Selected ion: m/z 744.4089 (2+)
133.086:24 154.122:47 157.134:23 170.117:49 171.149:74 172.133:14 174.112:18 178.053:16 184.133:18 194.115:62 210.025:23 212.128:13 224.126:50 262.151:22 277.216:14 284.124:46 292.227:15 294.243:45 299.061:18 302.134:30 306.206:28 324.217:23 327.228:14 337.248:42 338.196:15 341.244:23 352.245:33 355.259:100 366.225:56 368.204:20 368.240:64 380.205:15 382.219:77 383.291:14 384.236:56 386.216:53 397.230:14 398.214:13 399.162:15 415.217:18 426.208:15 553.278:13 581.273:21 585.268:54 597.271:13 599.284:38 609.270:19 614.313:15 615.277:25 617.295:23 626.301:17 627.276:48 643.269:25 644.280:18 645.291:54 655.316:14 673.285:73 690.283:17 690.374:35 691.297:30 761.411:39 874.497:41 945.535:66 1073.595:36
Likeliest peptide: DSVLQALASLIDSR (high, 99%)
Modified residues: none; Calculated monoisotopic mass: 1486.7991 Da; Mass error: +2.8 ppm; Intensity explained: 17%; Backbone bonds with an ion: 7 of 13; Protein: Msb2p (MSB2, A0A1D8PGF8); Location: 1240-1253; Precursor neutral mass: 1486.803 Da; Residues the ladder does not order: D1-V3, S9-D12, S13-R14
Ion assignments: 262.151 [y2], 284.124 [b3-H2O], 302.134 [b3], 415.217 [b4], 614.313 [b6], 690.374 [y6], 761.411 [y7], 874.497 [y8], 945.535 [y9], 1073.595 [y10]

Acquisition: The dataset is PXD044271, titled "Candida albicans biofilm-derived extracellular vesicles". Sample origin: Candida albicans. Recorded for this sample: strain: SC5314; material: biofilm-derived extracellular vesicles; medium: RPMI 1640 with HEPES; time: 48 h biofilm growth. Cleaved with trypsin. The instrument in this experiment was Q Exactive HF.